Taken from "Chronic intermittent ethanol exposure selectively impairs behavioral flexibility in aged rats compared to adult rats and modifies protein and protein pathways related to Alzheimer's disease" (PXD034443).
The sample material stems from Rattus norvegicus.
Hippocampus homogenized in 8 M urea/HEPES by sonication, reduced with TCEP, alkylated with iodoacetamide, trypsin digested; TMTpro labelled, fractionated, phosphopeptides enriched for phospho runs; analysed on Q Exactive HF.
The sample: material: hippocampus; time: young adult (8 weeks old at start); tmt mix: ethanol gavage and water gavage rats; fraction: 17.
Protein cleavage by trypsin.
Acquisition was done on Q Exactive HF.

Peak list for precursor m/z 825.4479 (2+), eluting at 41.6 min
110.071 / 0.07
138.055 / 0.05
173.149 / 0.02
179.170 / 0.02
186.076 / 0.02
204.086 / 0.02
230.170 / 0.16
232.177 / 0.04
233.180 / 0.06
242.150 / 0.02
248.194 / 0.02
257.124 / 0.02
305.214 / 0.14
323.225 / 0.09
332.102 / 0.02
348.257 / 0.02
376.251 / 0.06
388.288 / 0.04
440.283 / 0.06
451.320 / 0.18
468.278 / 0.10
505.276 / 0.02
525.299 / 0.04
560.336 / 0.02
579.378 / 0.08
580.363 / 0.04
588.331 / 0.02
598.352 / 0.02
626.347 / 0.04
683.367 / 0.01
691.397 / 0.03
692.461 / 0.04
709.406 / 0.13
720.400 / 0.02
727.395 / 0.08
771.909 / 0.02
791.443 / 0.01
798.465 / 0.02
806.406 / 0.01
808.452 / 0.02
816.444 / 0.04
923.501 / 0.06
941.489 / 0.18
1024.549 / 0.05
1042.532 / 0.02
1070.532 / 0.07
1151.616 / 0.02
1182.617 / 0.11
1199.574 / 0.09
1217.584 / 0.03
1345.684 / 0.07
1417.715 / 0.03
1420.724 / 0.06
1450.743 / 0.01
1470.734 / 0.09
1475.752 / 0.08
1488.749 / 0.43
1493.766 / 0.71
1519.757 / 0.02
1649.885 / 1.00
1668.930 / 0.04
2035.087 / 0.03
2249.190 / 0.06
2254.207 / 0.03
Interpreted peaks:
  451.32 y1
  580.36 y2
  709.41 y3
  923.50 y5
  1024.55 y6
  1182.62 y8
  468.28 b1
  525.30 b2
  626.35 b3
  727.40 b4
  941.49 b6
  1070.53 b7
  1199.57 b8
  691.40 y3-H2O
  808.45 b5-H2O
  440.28 a1
  598.35 a3
  1042.53 a7
  816.44 prec-H2O++
  1649.89 prec
  305.21 cleaved tag
Proposed peptide: [+304.2071]-YGTTVDEEK[+304.2071]
ID confidence: near certain
PTMs: a TMTpro tag on the N-terminus and a TMTpro tag on K9
Molecular formula: C60[13C]14H118N12[15N]4O25
Calculated mass: 1648.8805 Da
Bonds covered: 7 of 8
Protein: Teneurin transmembrane protein 4 (Tenm4, A0ABK0LJN5)
Residues: 2774-2782
Species: Rattus norvegicus
Precursor neutral mass: 1648.881 Da
Order taken from the database: V5-D6